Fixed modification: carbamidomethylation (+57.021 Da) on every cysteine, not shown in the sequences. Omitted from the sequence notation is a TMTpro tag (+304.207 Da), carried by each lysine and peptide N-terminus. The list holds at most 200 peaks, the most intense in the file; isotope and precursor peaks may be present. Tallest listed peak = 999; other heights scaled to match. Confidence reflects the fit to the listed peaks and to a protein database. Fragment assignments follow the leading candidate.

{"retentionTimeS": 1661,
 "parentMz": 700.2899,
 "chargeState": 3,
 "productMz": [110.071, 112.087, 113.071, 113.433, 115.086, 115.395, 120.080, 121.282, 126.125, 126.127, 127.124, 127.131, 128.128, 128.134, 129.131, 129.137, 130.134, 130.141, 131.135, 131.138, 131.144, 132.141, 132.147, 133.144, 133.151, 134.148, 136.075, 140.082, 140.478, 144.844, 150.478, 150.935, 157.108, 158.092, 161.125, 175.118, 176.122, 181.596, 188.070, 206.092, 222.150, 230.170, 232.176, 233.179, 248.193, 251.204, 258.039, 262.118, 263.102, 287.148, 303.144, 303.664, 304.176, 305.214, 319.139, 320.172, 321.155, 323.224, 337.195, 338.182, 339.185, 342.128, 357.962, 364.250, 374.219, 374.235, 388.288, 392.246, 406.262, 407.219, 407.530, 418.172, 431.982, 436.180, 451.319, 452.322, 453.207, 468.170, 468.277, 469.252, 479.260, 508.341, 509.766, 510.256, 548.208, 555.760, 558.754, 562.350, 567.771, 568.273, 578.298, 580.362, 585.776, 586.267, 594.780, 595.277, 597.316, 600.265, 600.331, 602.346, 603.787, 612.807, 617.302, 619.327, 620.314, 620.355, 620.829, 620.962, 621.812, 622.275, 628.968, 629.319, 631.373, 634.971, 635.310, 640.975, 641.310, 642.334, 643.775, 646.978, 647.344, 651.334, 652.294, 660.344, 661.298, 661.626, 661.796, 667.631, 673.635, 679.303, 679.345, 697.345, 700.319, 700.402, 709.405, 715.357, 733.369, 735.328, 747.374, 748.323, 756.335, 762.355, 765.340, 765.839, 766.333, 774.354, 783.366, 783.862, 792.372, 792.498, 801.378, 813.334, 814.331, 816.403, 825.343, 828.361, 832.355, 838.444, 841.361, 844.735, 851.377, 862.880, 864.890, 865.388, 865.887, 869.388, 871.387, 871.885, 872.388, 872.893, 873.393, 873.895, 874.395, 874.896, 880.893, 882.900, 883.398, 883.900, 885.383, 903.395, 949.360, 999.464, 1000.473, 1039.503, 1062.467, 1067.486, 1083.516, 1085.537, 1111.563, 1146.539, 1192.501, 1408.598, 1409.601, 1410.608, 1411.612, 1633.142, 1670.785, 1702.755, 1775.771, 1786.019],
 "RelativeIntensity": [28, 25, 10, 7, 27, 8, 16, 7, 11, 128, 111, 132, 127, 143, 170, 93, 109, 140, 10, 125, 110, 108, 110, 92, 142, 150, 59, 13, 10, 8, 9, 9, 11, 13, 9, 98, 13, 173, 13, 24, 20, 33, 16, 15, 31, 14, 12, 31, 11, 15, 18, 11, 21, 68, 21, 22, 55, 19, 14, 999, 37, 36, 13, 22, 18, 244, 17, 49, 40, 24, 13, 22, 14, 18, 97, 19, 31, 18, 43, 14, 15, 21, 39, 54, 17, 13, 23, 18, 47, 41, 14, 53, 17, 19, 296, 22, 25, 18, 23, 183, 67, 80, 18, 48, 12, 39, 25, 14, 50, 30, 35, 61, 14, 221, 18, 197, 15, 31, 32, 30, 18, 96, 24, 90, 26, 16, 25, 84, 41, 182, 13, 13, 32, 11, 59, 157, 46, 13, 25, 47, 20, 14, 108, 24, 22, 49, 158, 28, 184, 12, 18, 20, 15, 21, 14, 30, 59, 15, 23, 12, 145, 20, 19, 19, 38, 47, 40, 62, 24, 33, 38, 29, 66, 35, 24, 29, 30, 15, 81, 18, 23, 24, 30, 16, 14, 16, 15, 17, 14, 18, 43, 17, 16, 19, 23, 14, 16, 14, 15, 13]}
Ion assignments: y1 175.12, y2 338.18, y3 453.21, y5 679.30, b4 813.33, b6^2 558.75, y1-H2O 157.11, y1-NH3 158.09, y2-H2O 320.17, y2-NH3 321.16, y3-NH3 436.18, y5-H2O 661.30, y6-H3PO4 748.32, y7-H3PO4 885.38, y9-H3PO4^2 594.78, y10-H3PO4^2 652.29, y12-H3PO4^2 765.34, b3-H3PO4 600.33, b4-H3PO4 715.36, b6-H3PO4^2 509.77, b7-H3PO4^2 578.30, b11-H3PO4^2 832.36, precursor-H3PO4^3 667.63, internal-PED 342.13, Imm-H 110.07, Imm-R-NH3 112.09, Imm-F 120.08, Imm-Y 136.08, cleaved tag 305.21, tag reporter 126.13, tag reporter 126.13, tag reporter 127.12, tag reporter 127.13, tag reporter 128.13, tag reporter 128.13, tag reporter 129.13, tag reporter 129.14, tag reporter 130.13, tag reporter 130.14, tag reporter 131.14, tag reporter 131.14, tag reporter 131.14, tag reporter 132.14, tag reporter 132.15, tag reporter 133.14, tag reporter 133.15, tag reporter 134.15, y1+i 176.12, y2+i 339.19, y9-H3PO4^2+i 595.28, y12-H3PO4^2+i 765.84, b4+i 814.33
Top hit: S[Phospho]PEDFRHS[Phospho]PEDYR (prob. 0.99)
Explained intensity: 48%
Backbone bonds with an ion: 6 of 12
Neutral mass: 2097.848 Da

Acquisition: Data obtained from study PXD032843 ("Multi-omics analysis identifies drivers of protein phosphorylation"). The specimen is from Mus musculus. Proteolytic enzyme: trypsin. The experiment used HCD for fragmentation.